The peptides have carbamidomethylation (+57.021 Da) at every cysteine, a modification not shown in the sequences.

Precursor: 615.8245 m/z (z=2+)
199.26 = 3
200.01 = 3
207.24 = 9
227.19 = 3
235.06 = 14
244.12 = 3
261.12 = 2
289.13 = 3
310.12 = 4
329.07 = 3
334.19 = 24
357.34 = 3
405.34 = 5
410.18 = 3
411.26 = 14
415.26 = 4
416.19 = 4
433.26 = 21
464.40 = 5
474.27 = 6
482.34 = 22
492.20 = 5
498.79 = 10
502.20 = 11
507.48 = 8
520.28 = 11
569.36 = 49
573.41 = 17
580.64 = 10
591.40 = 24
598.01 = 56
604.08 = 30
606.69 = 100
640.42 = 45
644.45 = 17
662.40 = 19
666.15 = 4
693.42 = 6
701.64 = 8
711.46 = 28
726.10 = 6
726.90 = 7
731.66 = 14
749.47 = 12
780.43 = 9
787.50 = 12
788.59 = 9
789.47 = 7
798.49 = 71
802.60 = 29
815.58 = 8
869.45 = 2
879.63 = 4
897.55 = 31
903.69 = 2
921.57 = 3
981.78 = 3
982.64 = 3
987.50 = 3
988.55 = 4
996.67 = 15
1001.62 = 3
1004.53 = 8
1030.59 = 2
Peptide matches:
#1 SFVVSAASATER[Label:13C(6)] (very high)
Elemental formula: C46[13C]6H85N15O19
Calculated mass: 1229.6347 Da
Mass error: -0.2 ppm
Matched intensity: 68%
Cleavages seen: 9 of 11
Taxon: Homo sapiens
Observed mass: 1229.634 Da
Order taken from the database: S1-F2, E11-R12
Peaks accounted for:
199.26 = 3 none
200.01 = 3 none
207.24 = 9 a2
227.19 = 3 none
235.06 = 14 b2
244.12 = 3 none
261.12 = 2 none
289.13 = 3 none
310.12 = 4 y2
329.07 = 3 none
334.19 = 24 b3
357.34 = 3 none
405.34 = 5 a4
410.18 = 3 none
411.26 = 14 y3
415.26 = 4 b4-H2O
416.19 = 4 none
433.26 = 21 b4
464.40 = 5 y4-H2O
474.27 = 6 none
482.34 = 22 y4
492.20 = 5 none
498.79 = 10 y10^2
502.20 = 11 b5-H2O
507.48 = 8 none
520.28 = 11 b5
569.36 = 49 y5
573.41 = 17 b6-H2O
580.64 = 10 none
591.40 = 24 b6
598.01 = 56 none
604.08 = 30 none
606.69 = 100 p-H2O^2
640.42 = 45 y6
644.45 = 17 b7-H2O
662.40 = 19 b7
666.15 = 4 none
693.42 = 6 y7-H2O
701.64 = 8 none
711.46 = 28 y7
726.10 = 6 none
726.90 = 7 none
731.66 = 14 none
749.47 = 12 b8
780.43 = 9 y8-H2O
787.50 = 12 none
788.59 = 9 none
789.47 = 7 none
798.49 = 71 y8
802.60 = 29 none
815.58 = 8 none
869.45 = 2 none
879.63 = 4 y9-H2O
897.55 = 31 y9
903.69 = 2 none
921.57 = 3 b10
981.78 = 3 none
982.64 = 3 none
987.50 = 3 none
988.55 = 4 none
996.67 = 15 y10
1001.62 = 3 none
1004.53 = 8 none
1030.59 = 2 none

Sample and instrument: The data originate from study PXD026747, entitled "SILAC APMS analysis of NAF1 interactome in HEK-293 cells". The biological source of the sample is Homo sapiens. Sample conditions: strain: Flp-In T-REx 293; material: cells; time: 3 h induction. Proteins were proteolysed with trypsin. Analysis was carried out on LTQ Orbitrap Elite. Fragment masses are of low resolution, good to about 0.5 m/z.